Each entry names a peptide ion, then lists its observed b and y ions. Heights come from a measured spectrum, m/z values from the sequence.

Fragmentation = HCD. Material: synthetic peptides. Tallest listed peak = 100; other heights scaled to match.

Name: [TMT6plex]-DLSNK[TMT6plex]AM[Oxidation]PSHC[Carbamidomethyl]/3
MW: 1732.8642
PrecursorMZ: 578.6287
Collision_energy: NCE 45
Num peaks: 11
179.048 44 y1
316.107 46 y2
345.197 56 b1
403.139 7 y3
458.281 21 b2
500.192 9 y4
508.811 99 b5²⁺
544.329 100 b6²⁺
545.313 23 b3
617.847 14 b7²⁺
659.356 12 b4

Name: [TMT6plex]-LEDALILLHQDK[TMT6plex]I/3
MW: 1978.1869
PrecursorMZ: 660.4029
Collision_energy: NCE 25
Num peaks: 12
435.256 100 y5²⁺
489.360 25 y2
491.798 25 y6²⁺
604.387 50 y3
624.382 50 b9²⁺
688.411 50 b10²⁺
732.445 100 y4
771.445 50 b5
869.504 50 y5
884.529 50 b6
997.613 25 b7
1110.697 50 b8

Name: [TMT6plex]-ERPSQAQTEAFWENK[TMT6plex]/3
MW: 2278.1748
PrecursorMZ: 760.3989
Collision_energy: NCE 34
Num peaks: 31
258.161 3 b2²⁺
350.203 2 b4²⁺
359.213 4 b1
376.276 25 y1
403.224 6 y4²⁺
414.232 5 b5²⁺
449.751 6 b6²⁺
476.758 2 y5²⁺
490.319 62 y2
513.780 28 b7²⁺
515.314 5 b2
564.304 21 b8²⁺
619.361 75 y3
628.825 100 b9²⁺
664.344 99 b10²⁺
737.878 52 b11²⁺
805.441 53 y4
827.457 2 b5
830.918 10 b12²⁺
895.439 11 b13²⁺
898.494 4 b6
952.509 26 y5
960.992 2 y14²⁺
1023.546 14 y6
1026.553 5 b7
1127.601 2 b8
1152.589 5 y7
1253.636 4 y8
1256.643 8 b9
1327.680 8 b10
1474.749 9 b11